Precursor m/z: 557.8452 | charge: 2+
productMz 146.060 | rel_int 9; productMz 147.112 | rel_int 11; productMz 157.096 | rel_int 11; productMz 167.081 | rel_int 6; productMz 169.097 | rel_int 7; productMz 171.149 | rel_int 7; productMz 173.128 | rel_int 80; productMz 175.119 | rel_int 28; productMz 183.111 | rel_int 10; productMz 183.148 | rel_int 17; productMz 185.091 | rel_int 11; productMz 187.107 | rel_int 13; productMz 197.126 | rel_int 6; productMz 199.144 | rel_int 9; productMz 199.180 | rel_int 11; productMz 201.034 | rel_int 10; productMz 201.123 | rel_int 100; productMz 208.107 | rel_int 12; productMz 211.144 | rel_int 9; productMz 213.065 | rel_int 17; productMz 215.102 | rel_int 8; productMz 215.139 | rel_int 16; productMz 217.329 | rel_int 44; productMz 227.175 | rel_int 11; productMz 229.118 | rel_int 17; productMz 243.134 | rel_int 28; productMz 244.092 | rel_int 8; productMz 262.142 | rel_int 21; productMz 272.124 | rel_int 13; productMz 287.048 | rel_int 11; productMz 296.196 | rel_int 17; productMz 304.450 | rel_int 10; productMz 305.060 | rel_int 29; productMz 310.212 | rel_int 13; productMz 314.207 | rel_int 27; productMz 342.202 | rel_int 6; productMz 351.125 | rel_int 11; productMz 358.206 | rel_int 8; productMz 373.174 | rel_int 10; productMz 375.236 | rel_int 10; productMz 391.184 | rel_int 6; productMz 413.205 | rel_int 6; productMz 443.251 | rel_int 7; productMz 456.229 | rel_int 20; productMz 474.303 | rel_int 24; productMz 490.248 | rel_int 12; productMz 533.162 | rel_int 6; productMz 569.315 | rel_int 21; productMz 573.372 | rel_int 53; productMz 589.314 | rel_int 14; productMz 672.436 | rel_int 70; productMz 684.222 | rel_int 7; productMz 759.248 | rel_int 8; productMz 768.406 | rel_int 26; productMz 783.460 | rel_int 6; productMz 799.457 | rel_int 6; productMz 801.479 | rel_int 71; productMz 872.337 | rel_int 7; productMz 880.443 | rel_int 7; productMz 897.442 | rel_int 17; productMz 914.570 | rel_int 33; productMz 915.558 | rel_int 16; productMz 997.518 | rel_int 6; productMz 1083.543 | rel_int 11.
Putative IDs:
#1 SLLEVVVLSR	high
Modified residues: none
Formula: C50H91N13O15
Monoisotopic mass: 1113.6758 Da
Error: +0.1 ppm
Backbone bonds with an ion: 7 of 9
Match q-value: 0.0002
Organism: Homo sapiens
Measured neutral mass: 1113.676 Da
Residues the ladder does not order: S1-L2, L8-S9
Peaks accounted for: 171.149 [internal-VV-CO], 173.128 [a2], 175.119 [y1], 183.111 [b2-H2O], 199.144 [internal-VV], 199.180 [internal-LL-CO], 201.123 [b2], 215.139 [internal-LE-CO], 227.175 [internal-LL], 229.118 [internal-EV], 243.134 [internal-LE], 296.196 [b3-H2O], 314.207 [b3], 342.202 [internal-LEV], 358.206 [y3-NH3], 375.236 [y3], 443.251 [b4], 474.303 [y4], 573.372 [y5], 672.436 [y6], 783.460 [y7-H2O], 801.479 [y7], 914.570 [y8]

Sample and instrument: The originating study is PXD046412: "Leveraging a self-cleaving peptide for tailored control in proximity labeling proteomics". Sample: Homo sapiens. Experimental condition: material: cells; extract: streptavidin pull-down of biotinylated proteins. Digestion was done with trypsin. Mass spectrometer used: Q Exactive HF. Note that fragments of known charge are reported as if singly charged.